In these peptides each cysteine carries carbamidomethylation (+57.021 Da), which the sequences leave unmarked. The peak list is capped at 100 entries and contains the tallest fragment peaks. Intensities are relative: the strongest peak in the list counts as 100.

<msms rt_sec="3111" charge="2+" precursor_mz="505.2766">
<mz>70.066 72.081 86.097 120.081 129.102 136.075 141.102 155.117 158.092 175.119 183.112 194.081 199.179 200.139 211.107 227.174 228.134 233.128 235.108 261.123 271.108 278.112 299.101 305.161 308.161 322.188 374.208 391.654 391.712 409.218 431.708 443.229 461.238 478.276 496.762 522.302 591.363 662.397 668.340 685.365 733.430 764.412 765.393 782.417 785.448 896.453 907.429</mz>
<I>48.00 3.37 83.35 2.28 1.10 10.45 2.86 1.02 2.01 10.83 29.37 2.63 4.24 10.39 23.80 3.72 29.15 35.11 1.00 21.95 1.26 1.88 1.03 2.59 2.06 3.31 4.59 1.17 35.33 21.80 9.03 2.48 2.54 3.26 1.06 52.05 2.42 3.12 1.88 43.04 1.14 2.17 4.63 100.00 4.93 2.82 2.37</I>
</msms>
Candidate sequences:
* LNPYLSFR: 0.99
Chemical formula: C48H72N12O12; Calculated mass: 1008.5393 Da; Mass error: -0.6 ppm; Intensity explained: 87%; Backbone bonds with an ion: 7 of 7; Protein's organism: Amycolatopsis mediterranei; Measured neutral mass: 1008.539 Da
Identified fragments: y6 (782.417), immonium L/I (86.097), y4 (522.302), immonium P (70.066), y5 (685.365), y6++ (391.712), int(PY-CO) (233.128), b2 (228.134), b2-NH3 (211.107), int(PY) (261.123), y3 (409.218), y1 (175.119), immonium Y (136.075), a2 (200.139), y6-NH3 (765.393), int(PYL) (374.208), y2 (322.188), y7 (896.453), y2-NH3 (305.161), int(PYLS) (461.238), immonium F (120.081), y6-H2O (764.412), b3-NH3 (308.161), y1-NH3 (158.092), y5-NH3 (668.340), precursor-NH3++ (496.762), int(SF) (235.108)

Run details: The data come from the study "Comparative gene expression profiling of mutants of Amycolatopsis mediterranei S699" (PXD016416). Sample source (organism): Amycolatopsis mediterranei S699. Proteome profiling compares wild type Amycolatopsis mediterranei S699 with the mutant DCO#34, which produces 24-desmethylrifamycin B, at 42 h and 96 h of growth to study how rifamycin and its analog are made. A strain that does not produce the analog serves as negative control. The sample: material: cells. Proteins were proteolysed with trypsin. Data were collected on Q Exactive.